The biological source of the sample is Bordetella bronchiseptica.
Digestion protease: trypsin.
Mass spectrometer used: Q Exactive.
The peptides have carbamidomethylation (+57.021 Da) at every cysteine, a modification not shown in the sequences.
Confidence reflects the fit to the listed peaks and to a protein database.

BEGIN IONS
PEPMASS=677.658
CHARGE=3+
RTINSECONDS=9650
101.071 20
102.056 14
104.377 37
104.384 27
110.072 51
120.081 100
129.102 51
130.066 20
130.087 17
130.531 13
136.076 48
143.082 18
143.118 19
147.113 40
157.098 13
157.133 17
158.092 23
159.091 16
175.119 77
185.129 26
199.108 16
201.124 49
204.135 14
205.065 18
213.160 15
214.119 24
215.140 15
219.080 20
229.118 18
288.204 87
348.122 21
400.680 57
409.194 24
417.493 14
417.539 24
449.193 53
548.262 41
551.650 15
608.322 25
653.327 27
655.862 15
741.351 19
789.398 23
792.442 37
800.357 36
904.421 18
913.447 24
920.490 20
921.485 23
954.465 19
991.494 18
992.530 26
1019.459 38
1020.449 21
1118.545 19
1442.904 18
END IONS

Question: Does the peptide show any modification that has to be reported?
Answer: Yes, as follows: oxidation on M6.

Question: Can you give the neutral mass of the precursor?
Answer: Using (m/z − 1.00728) × 3, the mass is 2029.952 Da.

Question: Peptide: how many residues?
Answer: Length: 17 residues.

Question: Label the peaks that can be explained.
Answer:
| m/z | ion |
|---|---|
| 101.07 | immonium Q |
| 110.07 | immonium H |
| 158.09 | y1-NH3 |
| 175.12 | y1 |
| 400.68 | b6^2 |
| 409.19 | b3 |
| 449.19 | y4 |
| 548.26 | y5 |
| 653.33 | b5 |
| 789.40 | y7 |
| 800.36 | b6 |
| 904.42 | y8 |
| 913.45 | b7 |
| 1019.46 | y9 |
| 1118.55 | y10 |

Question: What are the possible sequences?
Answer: {"RHDMLM[Oxidation]IVDDIQVGCGR": "85%", "RHDM[Oxidation]LMIVDDIQVGCGR": "15%"}
Too few site-determining ions to place the modification firmly.

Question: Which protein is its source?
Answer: Diaminobutyrate--2-oxoglutarate transaminase (ectB, Q7WHI8), residues 229 to 245.

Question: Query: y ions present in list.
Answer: y1, y4, y5, y7, y8, y9 and y10.